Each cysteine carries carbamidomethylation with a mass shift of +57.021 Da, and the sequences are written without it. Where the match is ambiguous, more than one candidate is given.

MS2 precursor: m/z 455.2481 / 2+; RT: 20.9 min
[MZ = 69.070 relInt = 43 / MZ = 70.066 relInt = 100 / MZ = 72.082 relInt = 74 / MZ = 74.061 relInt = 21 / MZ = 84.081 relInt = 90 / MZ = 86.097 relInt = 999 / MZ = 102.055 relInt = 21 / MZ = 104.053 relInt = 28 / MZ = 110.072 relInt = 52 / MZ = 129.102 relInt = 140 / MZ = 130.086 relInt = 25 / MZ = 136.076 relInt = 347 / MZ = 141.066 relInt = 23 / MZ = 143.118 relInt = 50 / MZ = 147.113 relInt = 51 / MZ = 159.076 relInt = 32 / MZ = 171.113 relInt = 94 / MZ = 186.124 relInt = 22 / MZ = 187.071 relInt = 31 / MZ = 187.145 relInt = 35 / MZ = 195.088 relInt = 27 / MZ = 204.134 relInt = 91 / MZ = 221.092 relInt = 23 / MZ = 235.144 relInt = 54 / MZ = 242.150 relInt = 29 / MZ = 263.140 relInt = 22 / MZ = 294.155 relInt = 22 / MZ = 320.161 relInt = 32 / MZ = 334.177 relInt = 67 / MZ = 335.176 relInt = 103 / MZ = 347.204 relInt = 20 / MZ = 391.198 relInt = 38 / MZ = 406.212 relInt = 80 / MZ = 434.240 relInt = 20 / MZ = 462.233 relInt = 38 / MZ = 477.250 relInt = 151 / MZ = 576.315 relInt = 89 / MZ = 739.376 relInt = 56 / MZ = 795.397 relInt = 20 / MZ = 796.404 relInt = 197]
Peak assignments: 147.113 y1 +K | 204.134 y2 +G | 335.176 y3 +M | 406.212 y4 +A | 477.250 y5 +A | 576.315 y6 +V | 739.376 y7 +Y | 796.404 y8 +G | 171.113 b2 +IG | 334.177 b3 +Y | 129.102 y1-H2O | 130.086 y1-NH3 | 186.124 y2-H2O | 143.118 a2 | 221.092 int. GY | 235.144 int. YV-CO | 242.150 int. VAA | 263.140 int. YV | 320.161 int. GYV | 391.198 int. GYVA | 72.082 imm(V) | 84.081 imm(K-NH3) | 86.097 imm(L/I) | 104.053 imm(M) | 136.076 imm(Y)
Sequence: IGYVAAMGK
Match probability: 0.99
Modifications: none | Monoisotopic mass: 908.4790 Da | Precursor error: +2.9 ppm | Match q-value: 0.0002 | Protein's organism: Anaerostipes caccae | Precursor neutral mass: 908.482 Da | Order taken from the database: none

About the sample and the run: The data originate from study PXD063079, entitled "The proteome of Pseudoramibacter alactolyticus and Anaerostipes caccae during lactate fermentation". Species in the dataset: Anaerostipes caccae and Pseudoramibacter alactolyticus. Sample details: material: cells; time: mid-exponential phase. Proteins were subjected to digestion with trypsin. MS instrument: Q Exactive | fragmentation: HCD.